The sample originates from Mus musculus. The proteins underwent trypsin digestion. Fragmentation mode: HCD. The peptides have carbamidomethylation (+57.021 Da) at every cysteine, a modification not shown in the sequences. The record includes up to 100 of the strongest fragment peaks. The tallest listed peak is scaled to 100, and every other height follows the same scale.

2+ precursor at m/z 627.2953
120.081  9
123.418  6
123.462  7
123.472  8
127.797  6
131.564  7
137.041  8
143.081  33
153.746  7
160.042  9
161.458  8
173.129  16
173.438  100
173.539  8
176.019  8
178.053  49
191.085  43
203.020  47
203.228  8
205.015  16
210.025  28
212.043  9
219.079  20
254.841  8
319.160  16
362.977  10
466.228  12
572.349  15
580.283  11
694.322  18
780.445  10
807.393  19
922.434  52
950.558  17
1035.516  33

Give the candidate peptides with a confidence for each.
SMIDLNNFDGK
Reliability: 99%

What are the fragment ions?
imm. F (120.081) | a2 (191.085) | b2 (219.079) | y3 (319.160) | y4 (466.228) | y5 (580.283) | y6 (694.322) | y7 (807.393) | y8 (922.434) | y9 (1035.516)

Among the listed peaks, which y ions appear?
y3, y4, y5, y6, y7, y8 and y9.